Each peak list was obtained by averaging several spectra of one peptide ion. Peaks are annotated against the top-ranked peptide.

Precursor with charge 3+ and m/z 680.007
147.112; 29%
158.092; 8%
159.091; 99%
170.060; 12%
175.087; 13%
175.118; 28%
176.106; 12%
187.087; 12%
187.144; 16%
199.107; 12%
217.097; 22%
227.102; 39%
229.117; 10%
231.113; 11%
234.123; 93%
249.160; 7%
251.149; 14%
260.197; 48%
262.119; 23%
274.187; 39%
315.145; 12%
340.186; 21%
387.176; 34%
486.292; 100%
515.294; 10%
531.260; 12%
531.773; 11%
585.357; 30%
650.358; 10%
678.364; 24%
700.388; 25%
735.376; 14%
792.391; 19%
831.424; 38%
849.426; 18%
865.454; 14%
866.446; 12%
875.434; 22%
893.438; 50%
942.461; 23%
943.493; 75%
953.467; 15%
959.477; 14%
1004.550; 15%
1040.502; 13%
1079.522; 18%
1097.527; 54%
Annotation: y1+ +K at 147.112; y2+ +L at 260.197; y4+ +PE at 486.292; y5+ +V at 585.357; y6+ +D at 700.388; y7+ +M at 831.424; y8+ +Q at 959.477; b3++ +TRG at 158.092; b5+ +SL at 515.294; b6+ +Y at 678.364; b7+ +G at 735.376; b8+ +G at 792.391; b9+ +T at 893.438; b10+ +W at 1079.522; y8-NH3+ at 942.461; b9-H2O+ at 875.434; b10-H2O++ at 531.260; a6+ at 650.358; a9+ at 865.454; int(PE-CO) at 199.107; int(PE) at 227.102; int(WQ) at 315.145; int(PEL) at 340.186; immonium W at 159.091; a9+ isotope at 866.446
First choice: TRGSLYGGTWQMDVPELK
Confidence in the match: confident, 99%
Mods: none
Calculated mass: 2036.9990 Da
Intensity explained: 56%
Backbone bonds with an ion: 13 of 17
Source protein: Translocation and assembly module subunit TamB (tamB, P39321)
Protein's organism: Escherichia coli
Stretches of unproven order: T1-G3, S4-L5, P15-E16

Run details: The sample originates from Escherichia coli. Dissociation method: HCD.